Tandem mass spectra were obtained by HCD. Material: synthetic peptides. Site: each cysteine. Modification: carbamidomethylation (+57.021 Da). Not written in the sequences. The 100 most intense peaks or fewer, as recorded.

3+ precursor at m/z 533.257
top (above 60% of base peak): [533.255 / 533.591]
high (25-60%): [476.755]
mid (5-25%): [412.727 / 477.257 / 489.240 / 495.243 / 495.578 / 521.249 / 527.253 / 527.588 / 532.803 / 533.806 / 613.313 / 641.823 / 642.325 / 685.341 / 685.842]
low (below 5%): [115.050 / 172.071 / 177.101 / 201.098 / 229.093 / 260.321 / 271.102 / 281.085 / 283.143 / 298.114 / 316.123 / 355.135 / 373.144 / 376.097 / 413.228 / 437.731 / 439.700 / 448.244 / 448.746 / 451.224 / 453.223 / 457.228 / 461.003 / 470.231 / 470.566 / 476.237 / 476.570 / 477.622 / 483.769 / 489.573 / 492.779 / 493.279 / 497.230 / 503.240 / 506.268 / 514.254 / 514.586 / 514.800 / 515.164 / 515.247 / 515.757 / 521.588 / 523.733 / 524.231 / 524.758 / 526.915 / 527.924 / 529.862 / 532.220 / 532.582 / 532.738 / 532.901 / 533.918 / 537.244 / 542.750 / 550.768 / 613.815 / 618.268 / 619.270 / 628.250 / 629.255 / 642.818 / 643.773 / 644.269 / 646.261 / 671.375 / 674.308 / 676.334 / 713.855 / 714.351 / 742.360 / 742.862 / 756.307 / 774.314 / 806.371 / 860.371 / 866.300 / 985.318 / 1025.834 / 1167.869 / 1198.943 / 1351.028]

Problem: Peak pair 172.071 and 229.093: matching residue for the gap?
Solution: Gap of 57.022 observed, consistent with residue mass 57.021 for glycine (G).

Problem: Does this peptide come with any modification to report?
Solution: The answer is no.

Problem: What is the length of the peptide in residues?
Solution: Its length is 19 residues.

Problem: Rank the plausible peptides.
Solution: GGGGSGCIGAPGRPAGGGR, high

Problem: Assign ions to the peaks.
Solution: 115.050 is b2+; 172.071 is b3+; 201.098 is a4+; 229.093 is b4+; 298.114 is b5-H2O+; 316.123 is b5+; 355.135 is b6-H2O+; 373.144 is b6+; 412.727 is y9++; 413.228 is y9++ isotope; 448.244 is y10++; 448.746 is y10++ isotope; 476.237 is y16+++; 476.570 is y16+++ isotope; 476.755 is y11++; 477.257 is y11++ isotope; 495.243 is y17+++; 495.578 is y17+++ isotope; 515.164 is b7-H2O+; 527.253 is p-H2O+++; 527.588 is p-H2O+++ isotope; 527.924 is p-H2O+++ 2nd isotope; 533.255 is p+++; 533.591 is p+++ isotope; 542.750 is b13++; 613.313 is y13++; 613.815 is y13++ isotope; 618.268 is a8+; 619.270 is a8+ isotope; 628.250 is b8-H2O+; 629.255 is b8-H2O+ isotope; 641.823 is y14++; 642.325 is y14++ isotope; 646.261 is b8+; 676.334 is y15-H2O++; 685.341 is y15++; 685.842 is y15++ isotope; 713.855 is y16++; 714.351 is y16++ isotope; 742.360 is y17++; 742.862 is y17++ isotope; 756.307 is b10-H2O+; 774.314 is b10+